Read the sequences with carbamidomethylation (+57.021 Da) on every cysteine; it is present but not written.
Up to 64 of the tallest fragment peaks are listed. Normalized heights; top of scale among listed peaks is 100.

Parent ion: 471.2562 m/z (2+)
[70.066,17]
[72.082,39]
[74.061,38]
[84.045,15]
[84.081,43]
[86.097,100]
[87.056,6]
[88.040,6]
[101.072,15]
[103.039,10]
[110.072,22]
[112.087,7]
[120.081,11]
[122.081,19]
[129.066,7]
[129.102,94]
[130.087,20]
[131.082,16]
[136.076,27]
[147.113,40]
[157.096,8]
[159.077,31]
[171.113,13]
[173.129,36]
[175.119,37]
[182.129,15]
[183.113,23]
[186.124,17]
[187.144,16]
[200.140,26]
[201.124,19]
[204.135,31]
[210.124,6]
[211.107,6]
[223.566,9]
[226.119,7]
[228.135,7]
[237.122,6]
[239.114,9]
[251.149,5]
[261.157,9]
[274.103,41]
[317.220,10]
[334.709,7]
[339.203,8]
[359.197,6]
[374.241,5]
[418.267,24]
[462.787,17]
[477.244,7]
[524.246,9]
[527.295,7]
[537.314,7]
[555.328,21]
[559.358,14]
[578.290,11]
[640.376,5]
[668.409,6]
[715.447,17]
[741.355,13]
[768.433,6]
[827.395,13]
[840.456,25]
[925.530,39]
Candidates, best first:
1. TGDIHTLGK - firm, 99%
PTMs: none
Chemical formula: C40H68N12O14
Theoretical neutral mass: 940.4978 Da
Precursor mass error: +0.1 ppm
Backbone bonds with an ion: 8 of 8
Protein: Protein translocation protein SEC63 (SEC63, P14906)
Position in protein: 386-394
Peak assignments:
mz,ion
86.097,immonium L/I
129.102,y1-H2O
84.081,immonium K-NH3
274.103,b3
147.113,y1
74.061,a1
204.135,y2
159.077,b2
840.456,y8
418.267,y4
110.072,immonium H
555.328,y5
130.087,y1-NH3
201.124,y4-NH3++
186.124,y2-H2O
131.082,a2
317.220,y3
524.246,b5
537.314,y5-H2O
334.709,y6++
668.409,y6
88.040,immonium D

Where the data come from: The study's record names Chlamydomonas reinhardtii and Saccharomyces cerevisiae. Conditions of this sample: material: cell lysate; medium: full medium with 2% glucose; extract: GFP-Trap co-immunoprecipitation, on-bead tryptic digest. Peptides were generated by digestion with trypsin. MS used: Q Exactive HF. Multiply charged fragments may be listed at their singly charged m/z, since the data were charge-deconvoluted.